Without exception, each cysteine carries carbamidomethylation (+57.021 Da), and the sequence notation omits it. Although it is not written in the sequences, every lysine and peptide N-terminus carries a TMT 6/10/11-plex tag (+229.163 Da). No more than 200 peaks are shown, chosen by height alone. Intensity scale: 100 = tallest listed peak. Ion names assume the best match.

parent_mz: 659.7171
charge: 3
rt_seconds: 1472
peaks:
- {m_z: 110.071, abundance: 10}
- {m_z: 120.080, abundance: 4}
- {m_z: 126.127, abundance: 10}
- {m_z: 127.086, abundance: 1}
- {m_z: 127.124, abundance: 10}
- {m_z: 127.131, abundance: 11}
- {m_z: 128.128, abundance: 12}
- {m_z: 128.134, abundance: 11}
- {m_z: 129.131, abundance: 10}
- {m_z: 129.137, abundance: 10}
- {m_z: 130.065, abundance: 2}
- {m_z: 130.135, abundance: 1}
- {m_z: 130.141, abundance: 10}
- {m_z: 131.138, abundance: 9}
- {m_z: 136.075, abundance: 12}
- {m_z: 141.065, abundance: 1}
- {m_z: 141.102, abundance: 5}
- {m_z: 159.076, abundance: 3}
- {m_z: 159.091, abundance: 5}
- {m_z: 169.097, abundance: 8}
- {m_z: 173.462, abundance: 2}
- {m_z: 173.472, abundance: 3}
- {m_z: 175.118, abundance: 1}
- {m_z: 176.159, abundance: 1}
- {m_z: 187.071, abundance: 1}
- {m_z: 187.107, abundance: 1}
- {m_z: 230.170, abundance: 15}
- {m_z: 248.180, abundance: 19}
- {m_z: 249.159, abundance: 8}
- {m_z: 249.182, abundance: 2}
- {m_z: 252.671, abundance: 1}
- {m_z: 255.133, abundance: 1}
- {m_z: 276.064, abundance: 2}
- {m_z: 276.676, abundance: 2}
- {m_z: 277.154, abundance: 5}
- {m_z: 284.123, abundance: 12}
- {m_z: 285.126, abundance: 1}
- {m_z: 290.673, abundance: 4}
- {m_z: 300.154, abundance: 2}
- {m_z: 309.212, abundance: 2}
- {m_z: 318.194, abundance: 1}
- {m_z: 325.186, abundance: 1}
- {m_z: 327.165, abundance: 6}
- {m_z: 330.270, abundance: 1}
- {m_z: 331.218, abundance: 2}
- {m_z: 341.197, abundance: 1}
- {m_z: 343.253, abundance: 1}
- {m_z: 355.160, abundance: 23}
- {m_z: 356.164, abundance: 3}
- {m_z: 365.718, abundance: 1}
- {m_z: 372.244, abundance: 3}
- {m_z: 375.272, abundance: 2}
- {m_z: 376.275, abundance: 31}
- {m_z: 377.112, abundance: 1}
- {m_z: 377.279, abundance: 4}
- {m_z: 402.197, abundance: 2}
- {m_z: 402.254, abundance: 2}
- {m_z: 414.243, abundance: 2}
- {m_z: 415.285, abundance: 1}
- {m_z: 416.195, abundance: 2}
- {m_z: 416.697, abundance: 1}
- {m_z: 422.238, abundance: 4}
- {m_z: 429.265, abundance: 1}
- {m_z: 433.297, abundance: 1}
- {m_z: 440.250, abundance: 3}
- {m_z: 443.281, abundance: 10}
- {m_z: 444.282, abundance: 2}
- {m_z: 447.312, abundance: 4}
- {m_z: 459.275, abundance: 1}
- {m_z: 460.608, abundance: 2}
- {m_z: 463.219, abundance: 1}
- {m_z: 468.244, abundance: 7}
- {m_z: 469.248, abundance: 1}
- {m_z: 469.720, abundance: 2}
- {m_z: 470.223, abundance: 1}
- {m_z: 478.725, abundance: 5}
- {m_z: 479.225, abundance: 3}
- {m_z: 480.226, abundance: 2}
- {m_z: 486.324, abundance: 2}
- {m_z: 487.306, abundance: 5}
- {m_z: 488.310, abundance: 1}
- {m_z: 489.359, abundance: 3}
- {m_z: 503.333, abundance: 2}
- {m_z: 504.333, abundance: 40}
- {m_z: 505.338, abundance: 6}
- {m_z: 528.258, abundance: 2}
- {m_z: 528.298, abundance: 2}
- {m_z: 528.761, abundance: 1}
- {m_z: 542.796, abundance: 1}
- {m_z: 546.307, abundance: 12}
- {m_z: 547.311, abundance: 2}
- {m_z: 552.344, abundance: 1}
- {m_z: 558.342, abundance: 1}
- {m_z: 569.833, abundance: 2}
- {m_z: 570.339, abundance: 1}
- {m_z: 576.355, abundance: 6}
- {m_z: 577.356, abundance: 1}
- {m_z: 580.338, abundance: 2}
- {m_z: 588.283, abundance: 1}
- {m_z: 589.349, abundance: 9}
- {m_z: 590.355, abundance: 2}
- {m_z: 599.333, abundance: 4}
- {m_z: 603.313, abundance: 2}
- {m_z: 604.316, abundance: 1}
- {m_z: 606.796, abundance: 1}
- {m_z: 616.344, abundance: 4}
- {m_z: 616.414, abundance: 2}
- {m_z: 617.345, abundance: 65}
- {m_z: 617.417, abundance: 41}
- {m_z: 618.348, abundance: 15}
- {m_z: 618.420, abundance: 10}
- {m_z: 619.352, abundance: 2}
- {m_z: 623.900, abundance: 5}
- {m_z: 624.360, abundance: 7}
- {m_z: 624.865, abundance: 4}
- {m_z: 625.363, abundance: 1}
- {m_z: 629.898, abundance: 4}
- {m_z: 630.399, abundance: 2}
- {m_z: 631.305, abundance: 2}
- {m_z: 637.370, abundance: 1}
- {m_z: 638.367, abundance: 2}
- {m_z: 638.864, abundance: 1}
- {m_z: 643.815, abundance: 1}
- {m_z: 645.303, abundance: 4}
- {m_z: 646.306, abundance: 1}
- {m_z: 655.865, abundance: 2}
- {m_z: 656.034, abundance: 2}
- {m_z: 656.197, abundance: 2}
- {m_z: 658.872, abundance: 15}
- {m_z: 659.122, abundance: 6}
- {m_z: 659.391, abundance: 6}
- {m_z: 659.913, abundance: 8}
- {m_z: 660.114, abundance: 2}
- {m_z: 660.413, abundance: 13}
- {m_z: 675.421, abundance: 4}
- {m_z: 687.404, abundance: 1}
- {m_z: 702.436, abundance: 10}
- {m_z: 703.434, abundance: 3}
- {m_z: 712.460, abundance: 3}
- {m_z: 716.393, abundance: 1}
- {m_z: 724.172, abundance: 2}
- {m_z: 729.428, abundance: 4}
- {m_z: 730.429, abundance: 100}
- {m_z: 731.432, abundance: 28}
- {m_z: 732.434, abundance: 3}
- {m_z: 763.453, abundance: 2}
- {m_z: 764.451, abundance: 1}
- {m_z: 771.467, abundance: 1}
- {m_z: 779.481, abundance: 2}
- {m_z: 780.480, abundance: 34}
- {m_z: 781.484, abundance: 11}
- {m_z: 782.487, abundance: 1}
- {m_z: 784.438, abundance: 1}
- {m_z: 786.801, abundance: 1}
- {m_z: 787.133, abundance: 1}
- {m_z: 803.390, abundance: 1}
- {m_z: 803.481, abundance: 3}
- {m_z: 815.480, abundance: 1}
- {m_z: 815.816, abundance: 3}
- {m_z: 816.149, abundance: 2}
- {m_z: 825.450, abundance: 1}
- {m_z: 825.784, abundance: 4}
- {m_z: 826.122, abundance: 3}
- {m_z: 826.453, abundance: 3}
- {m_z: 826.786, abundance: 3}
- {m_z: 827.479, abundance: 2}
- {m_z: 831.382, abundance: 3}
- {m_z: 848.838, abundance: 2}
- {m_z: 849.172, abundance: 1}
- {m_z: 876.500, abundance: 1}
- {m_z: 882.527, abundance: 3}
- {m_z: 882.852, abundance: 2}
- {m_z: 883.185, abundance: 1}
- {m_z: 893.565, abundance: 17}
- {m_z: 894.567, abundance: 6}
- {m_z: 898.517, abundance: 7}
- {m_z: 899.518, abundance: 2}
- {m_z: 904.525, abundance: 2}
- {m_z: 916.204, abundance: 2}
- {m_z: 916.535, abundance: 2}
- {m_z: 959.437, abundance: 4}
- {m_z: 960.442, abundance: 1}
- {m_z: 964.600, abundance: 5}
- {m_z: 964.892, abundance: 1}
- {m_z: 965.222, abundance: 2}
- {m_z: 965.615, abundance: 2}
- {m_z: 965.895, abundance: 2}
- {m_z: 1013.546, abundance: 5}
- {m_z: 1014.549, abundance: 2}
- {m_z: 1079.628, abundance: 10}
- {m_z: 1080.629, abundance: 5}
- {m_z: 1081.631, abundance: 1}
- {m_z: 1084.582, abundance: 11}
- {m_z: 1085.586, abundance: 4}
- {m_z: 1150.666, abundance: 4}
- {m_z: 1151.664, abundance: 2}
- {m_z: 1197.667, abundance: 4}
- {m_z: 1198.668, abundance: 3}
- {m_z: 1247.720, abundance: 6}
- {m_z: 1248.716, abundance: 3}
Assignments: 376.275 -> y1; 504.333 -> y2; 252.671 -> y2^2; 617.417 -> y3; 309.212 -> y3^2; 780.480 -> y4; 893.565 -> y5; 964.600 -> y6; 1079.628 -> y7; 1150.666 -> y8; 1247.720 -> y9; 624.360 -> y9^2; 331.218 -> b1; 402.254 -> b2; 459.275 -> b3; 546.307 -> b4; 617.345 -> b5; 730.429 -> b6; 827.479 -> b7; 898.517 -> b8; 1013.546 -> b9; 1084.582 -> b10; 1197.667 -> b11; 486.324 -> y2-H2O; 487.306 -> y2-NH3; 763.453 -> y4-NH3; 528.298 -> b4-H2O; 599.333 -> b5-H2O; 589.349 -> a5; 702.436 -> a6; 141.065 -> internal SA-H2O; 141.102 -> internal PA-CO; 159.076 -> internal SA; 169.097 -> internal PA; 187.071 -> internal AN(+0.98); 249.159 -> internal LY-CO; 277.154 -> internal LY; 284.123 -> internal PAN(+0.98); 300.154 -> internal N(+0.98)AL; 355.160 -> internal PAN(+0.98)A; 463.219 -> internal N(+0.98)ALY; 468.244 -> internal PAN(+0.98)AL; 631.305 -> internal PAN(+0.98)ALY; 136.075 -> imm(Y); 230.170 -> tag ion; 126.127 -> tag reporter; 127.124 -> tag reporter; 127.131 -> tag reporter; 128.128 -> tag reporter; 128.134 -> tag reporter; 129.131 -> tag reporter; 129.137 -> tag reporter; 130.135 -> tag reporter; 130.141 -> tag reporter; 131.138 -> tag reporter; 285.126 -> internal PAN(+0.98) M+1; 356.164 -> internal PAN(+0.98)A M+1; 377.279 -> y1 M+1; 469.248 -> internal PAN(+0.98)AL M+1; 488.310 -> y2-NH3 M+1; 505.338 -> y2 M+1; 547.311 -> b4 M+1; 590.355 -> a5 M+1; 618.348 -> b5 M+1; 618.420 -> y3 M+1; 619.352 -> b5 M+2; 624.865 -> y9^2 M+1; 625.363 -> y9^2 M+2; 703.434 -> a6 M+1; 731.432 -> b6 M+1; 732.434 -> b6 M+2; 764.451 -> y4-NH3 M+1; 781.484 -> y4 M+1; 782.487 -> y4 M+2; 894.567 -> y5 M+1; 899.518 -> b8 M+1; 1014.549 -> b9 M+1; 1080.629 -> y7 M+1; 1081.631 -> y7 M+2; 1085.586 -> b10 M+1; 1151.664 -> y8 M+1; 1198.668 -> b11 M+1; 1248.716 -> y9 M+1
Top hit: TAGSAIPAN(+0.98)ALYLQK (99%)
Molecular formula: C84[13C]8H151N19[15N]2O26; Matched intensity: 71%; Cleavages seen: 14 of 14; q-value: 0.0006; Taxon: Chaetomium thermophilum; Neutral mass: 1976.129 Da

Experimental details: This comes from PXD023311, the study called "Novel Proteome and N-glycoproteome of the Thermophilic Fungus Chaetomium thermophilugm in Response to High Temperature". Source species: Thermochaetoides thermophila. Experimental condition: strain: CGMCC 3.17990; material: mycelium; medium: CCM medium; time: 3 days growth; temperature: 30, 50 and 55 °C mixed in one TMT set; fraction: 10. Protein digestion was performed with trypsin. The mass spectrometer used was Q Exactive Plus, with HCD as the fragmentation method.